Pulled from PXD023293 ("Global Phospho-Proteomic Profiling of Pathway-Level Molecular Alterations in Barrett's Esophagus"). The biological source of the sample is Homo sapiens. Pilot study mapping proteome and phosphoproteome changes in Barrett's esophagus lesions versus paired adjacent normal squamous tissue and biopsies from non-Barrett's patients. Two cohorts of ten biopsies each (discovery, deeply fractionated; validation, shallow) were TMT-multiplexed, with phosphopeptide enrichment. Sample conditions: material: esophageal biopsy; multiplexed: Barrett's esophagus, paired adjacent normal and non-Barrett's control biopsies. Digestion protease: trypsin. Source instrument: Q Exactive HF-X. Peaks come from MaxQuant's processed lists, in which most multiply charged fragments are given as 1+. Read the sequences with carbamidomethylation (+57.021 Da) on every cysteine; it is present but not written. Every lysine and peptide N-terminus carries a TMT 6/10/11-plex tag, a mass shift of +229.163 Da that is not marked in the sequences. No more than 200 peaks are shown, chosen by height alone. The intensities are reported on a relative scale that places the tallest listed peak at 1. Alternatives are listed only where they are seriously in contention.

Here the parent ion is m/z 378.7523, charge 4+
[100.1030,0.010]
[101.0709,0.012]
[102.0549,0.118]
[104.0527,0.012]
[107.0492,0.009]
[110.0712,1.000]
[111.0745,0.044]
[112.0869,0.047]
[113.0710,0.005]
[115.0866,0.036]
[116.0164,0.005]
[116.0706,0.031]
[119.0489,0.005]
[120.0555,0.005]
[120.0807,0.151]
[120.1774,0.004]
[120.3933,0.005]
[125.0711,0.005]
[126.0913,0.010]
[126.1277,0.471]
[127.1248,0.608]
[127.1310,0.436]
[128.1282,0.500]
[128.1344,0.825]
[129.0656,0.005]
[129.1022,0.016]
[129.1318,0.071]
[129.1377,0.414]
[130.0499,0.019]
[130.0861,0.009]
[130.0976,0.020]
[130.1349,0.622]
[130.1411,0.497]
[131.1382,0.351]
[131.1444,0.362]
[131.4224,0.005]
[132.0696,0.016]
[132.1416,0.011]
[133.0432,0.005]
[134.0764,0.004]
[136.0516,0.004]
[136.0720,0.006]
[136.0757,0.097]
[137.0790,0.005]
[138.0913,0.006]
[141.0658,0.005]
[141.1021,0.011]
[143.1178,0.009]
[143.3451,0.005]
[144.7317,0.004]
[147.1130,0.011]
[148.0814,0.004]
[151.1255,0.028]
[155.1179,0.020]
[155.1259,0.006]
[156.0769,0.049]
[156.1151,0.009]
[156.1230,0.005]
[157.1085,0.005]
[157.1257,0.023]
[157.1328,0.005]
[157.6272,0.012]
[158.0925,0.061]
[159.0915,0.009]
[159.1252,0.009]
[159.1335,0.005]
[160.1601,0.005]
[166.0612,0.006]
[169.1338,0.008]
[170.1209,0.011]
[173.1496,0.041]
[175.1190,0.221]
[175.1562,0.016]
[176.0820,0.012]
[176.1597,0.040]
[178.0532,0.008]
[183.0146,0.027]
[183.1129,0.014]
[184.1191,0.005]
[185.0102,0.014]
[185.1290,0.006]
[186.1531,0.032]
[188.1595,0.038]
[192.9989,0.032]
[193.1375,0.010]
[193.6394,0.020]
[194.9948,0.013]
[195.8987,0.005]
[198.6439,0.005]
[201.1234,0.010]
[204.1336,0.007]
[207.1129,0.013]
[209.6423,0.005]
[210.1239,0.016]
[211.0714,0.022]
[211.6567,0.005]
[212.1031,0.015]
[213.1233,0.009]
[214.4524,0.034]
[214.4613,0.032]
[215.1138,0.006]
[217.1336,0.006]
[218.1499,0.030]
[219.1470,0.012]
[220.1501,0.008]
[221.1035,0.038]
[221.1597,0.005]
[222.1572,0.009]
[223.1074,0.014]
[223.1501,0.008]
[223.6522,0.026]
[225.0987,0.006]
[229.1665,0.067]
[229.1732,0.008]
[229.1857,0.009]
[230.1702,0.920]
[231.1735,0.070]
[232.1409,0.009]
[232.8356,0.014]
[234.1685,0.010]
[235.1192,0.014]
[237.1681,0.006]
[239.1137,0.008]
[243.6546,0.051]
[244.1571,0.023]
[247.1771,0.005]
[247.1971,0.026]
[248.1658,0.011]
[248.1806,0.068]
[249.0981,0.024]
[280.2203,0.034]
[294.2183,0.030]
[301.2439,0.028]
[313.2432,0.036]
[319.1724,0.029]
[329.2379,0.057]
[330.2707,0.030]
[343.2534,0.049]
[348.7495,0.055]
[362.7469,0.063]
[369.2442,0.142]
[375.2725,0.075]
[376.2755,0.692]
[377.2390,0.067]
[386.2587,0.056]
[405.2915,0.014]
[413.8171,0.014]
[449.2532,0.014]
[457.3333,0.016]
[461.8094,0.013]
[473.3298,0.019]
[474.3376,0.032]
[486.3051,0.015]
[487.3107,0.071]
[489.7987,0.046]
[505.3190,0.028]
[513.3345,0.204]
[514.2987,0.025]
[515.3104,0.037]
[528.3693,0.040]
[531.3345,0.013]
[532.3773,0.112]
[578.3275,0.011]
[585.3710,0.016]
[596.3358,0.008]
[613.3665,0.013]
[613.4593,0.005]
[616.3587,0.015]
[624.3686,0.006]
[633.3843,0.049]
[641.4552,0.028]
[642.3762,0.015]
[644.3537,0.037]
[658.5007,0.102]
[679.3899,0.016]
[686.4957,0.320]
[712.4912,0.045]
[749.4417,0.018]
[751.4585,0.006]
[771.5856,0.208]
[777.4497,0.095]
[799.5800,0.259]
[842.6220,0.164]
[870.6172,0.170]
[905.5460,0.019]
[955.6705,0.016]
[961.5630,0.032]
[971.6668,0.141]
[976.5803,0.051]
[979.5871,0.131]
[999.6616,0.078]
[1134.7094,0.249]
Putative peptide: VKLAEHK
Conf.: near certain
Elemental formula: C61[13C]12H125N14[15N]3O16 | Share of listed intensity explained: 70% | Protein match: Trifunctional purine biosynthetic protein adenosine-3 (GART, P22102) | Position in protein: 976-982 | Precursor neutral mass: 1510.980 Da | Order not fixed by the main ion series: none
Annotation:
y1: 376.2755
y2: 513.3345
y3: 642.3762
b1: 329.2379
b2: 686.4957
b3: 799.5800
b4: 870.6172
b5: 999.6616
y3-H2O: 624.3686
a1: 301.2439
a2: 658.5007
a3: 771.5856
a4: 842.6220
a5: 971.6668
E immonium: 102.0549
H immonium: 110.0712
cleaved tag: 230.1702
reporter: 126.1277
reporter: 127.1248
reporter: 127.1310
reporter: 128.1282
reporter: 128.1344
reporter: 129.1318
reporter: 129.1377
reporter: 130.1349
reporter: 130.1411
reporter: 131.1382
reporter: 131.1444
H immonium isotope: 111.0745
cleaved tag isotope: 231.1735